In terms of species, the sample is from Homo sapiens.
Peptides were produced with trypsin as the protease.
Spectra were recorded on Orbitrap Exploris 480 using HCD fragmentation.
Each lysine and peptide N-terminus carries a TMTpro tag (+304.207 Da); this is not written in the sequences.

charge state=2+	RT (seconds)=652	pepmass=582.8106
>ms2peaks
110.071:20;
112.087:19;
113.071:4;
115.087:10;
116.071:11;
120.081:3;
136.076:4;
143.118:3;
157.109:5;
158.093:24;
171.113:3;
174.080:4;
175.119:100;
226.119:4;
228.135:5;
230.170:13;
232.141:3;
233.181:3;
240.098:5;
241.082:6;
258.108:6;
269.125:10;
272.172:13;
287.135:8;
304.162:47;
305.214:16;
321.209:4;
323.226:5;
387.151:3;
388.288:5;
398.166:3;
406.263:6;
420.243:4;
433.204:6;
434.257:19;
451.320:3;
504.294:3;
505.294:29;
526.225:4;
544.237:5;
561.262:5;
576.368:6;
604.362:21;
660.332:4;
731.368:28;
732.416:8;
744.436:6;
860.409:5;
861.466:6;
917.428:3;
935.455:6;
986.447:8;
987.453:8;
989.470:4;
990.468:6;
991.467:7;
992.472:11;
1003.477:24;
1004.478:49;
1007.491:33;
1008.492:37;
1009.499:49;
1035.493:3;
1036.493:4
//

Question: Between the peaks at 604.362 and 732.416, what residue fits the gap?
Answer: For a gap of 128.054, the match is glutamine (Q), with residue mass 128.059.

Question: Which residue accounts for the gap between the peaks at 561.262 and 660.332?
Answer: Gap: 99.070 | Match: valine (V) | Residue mass: 99.068

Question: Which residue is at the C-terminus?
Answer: Arginine, written R.

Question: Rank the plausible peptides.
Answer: EAVQEER, secure

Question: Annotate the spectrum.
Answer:
imm. R-NH3 112.087
int. AV-CO 143.118
y1-H2O 157.109
y1-NH3 158.093
int. AV 171.113
y1 175.119
int. VQ 228.135
int. QE-H2O 240.098
int. QE 258.108
y2-NH3 287.135
y2 304.162
cleaved tag 305.214
int. QEE 387.151
a1 406.263
y3 433.204
b1 434.257
b2 505.294
y4-NH3 544.237
y4 561.262
a3 576.368
b3 604.362
y5 660.332
y6 731.368
b4 732.416
b5 861.466

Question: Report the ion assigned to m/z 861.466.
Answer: The peak at m/z 861.466 is assigned to b5, which represents the first 5 residues (EAVQE), charge 1+.

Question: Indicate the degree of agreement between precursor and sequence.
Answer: From the calculated m/z, 582.8126, an error of -3.5 ppm follows.